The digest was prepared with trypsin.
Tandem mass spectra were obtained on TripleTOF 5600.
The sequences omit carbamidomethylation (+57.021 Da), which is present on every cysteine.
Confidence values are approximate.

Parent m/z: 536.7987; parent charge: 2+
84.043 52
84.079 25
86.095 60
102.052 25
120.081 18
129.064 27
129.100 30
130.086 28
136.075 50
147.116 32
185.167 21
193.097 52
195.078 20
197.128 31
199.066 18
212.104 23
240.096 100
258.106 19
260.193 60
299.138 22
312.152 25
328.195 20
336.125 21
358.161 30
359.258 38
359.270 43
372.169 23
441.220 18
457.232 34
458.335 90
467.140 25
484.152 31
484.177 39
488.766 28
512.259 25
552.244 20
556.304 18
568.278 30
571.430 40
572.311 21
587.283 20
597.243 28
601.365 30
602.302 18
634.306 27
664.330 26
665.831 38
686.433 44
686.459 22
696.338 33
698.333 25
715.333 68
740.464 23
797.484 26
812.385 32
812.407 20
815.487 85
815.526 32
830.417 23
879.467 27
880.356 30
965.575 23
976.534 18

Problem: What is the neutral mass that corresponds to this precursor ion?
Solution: Applying (m/z − 1.00728) × 2 yields 1071.583 Da.

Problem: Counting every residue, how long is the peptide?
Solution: Peptide length = 9 residues.

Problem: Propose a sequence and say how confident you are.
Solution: EQEDIVVLK
Confidence: almost certain

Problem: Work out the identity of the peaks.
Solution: {"240.096": "b2-H2O", "458.335": "y4", "815.487": "y7", "86.095": "immonium L/I", "260.193": "y2", "686.433": "y6", "359.270": "y3", "457.232": "int. EDIV", "147.116": "y1", "358.161": "int. EDI", "130.086": "y1-NH3", "597.243": "b5-H2O", "797.484": "y7-H2O", "258.106": "b2"}

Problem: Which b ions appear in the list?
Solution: b2.

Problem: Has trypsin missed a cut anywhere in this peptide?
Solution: None present.

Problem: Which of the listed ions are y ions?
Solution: y1, y2, y3, y4, y6 and y7.